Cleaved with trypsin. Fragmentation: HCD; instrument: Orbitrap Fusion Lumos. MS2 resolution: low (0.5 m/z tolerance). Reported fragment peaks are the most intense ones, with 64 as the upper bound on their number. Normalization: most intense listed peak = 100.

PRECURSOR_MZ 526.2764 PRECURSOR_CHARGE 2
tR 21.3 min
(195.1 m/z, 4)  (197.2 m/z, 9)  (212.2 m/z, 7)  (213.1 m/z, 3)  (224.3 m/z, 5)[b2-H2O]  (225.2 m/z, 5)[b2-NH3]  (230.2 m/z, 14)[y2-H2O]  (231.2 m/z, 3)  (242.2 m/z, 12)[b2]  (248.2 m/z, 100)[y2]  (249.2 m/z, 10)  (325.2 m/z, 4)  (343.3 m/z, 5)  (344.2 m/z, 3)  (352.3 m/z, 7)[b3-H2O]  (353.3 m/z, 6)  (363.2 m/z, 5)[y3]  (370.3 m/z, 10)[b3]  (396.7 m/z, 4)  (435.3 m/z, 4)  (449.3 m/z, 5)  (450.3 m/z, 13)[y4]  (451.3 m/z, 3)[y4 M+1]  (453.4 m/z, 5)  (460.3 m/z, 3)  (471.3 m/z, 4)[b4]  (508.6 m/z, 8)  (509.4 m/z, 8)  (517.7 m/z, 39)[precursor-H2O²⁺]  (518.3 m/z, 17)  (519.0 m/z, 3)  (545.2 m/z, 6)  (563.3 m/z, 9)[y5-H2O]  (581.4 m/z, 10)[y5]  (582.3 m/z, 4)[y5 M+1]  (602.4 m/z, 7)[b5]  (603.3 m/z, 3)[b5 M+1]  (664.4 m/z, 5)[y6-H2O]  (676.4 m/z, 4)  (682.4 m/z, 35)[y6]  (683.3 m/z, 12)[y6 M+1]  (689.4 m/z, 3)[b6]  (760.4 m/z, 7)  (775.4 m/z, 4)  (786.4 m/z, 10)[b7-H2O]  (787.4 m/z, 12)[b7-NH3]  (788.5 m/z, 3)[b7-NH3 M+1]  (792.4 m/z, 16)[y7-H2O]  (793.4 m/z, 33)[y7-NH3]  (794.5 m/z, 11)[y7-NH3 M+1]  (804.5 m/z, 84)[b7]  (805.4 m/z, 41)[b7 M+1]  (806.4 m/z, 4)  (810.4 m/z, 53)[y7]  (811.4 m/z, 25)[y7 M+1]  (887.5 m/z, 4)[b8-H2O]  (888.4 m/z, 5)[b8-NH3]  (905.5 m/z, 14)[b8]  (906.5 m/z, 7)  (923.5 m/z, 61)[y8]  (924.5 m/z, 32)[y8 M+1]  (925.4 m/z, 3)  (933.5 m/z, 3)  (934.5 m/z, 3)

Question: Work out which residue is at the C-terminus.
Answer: K, that is, lysine.

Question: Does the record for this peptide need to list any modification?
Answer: No.

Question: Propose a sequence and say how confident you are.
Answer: KLQTMSDTK 0.99

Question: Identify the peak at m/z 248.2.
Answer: The ion y2 accounts for m/z 248.2: the last 2 residues (TK), charge 1+.